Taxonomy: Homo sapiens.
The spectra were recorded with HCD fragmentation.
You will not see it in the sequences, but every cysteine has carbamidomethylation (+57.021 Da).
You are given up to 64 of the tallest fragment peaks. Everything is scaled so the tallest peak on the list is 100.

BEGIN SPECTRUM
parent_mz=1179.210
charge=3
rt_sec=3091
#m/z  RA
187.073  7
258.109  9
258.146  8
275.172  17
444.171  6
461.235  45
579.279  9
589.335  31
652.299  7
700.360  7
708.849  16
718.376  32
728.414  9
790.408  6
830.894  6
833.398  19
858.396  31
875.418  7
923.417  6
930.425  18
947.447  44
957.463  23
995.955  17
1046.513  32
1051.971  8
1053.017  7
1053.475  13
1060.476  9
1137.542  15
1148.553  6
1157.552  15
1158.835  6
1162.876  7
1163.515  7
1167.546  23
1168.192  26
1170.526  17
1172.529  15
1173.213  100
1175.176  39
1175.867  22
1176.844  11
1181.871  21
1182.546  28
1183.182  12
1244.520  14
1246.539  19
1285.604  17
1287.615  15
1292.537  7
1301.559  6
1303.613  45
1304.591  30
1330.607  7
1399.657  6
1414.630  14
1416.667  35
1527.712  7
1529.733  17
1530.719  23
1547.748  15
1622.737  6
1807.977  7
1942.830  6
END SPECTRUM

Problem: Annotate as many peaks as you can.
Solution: 275.172 [y2], 461.235 [y4], 589.335 [y5], 718.376 [y6], 833.398 [y7], 947.447 [y8], 1046.513 [y9], 1303.613 [y11], 708.849 [y12²⁺], 187.073 [b2], 1060.476 [b9], 1246.539 [b11], 1416.667 [b13], 1529.733 [b14], 858.396 [b16²⁺], 258.146 [y2-NH3], 700.360 [y6-H2O], 930.425 [y8-NH3], 1157.552 [y10-NH3], 579.279 [y10-NH3²⁺], 1285.604 [y11-H2O], 1399.657 [y12-NH3], 1051.971 [b19-NH3²⁺], 1172.529 [b21-H2O²⁺], 1622.737 [b29-NH3²⁺], 1173.213 [precursor-H2O³⁺], 258.109 [internal-EQ], 444.171 [internal-GEEQ]

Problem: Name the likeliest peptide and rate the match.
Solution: EGTLREDVCADGLLGEEQM(ox)IEQVNDEKGEQK [fairly confident]